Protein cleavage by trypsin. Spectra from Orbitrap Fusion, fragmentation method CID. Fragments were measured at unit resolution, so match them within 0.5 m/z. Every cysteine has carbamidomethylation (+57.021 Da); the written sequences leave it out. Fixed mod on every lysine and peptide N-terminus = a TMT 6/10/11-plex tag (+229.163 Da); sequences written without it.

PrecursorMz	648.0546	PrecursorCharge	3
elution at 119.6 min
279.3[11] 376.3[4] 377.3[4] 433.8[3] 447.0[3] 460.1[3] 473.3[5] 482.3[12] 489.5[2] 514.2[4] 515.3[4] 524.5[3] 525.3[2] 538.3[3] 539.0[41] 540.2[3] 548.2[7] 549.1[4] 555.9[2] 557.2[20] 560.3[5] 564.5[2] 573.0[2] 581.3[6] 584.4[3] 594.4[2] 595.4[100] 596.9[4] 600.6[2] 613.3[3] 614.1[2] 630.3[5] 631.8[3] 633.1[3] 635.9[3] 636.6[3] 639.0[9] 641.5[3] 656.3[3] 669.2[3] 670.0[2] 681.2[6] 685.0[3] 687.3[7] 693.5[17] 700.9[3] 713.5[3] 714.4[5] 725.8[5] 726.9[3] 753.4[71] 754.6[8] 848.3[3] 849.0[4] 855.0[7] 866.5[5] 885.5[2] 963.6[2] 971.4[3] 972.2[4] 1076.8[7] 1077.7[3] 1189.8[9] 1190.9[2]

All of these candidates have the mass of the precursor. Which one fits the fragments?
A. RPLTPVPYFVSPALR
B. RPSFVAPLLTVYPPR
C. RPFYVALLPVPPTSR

Pick C, RPFYVALLPVPPTSR.

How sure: 0.99
Fragment assignments:
- y5 2+, 279.3
- y8 2+, 433.8
- y4, 460.1
- b6 2+, 482.3
- b7 2+, 539.0
- y5, 557.2
- b8 2+, 595.4
- b3-NH3, 613.3
- b3, 630.3
- y6, 656.3
- b10 2+, 693.5
- y7, 753.4
- y8, 866.5
- b6, 963.6
- b7, 1076.8
- b7 isotope, 1077.7
- b8, 1189.8
- b8 isotope, 1190.9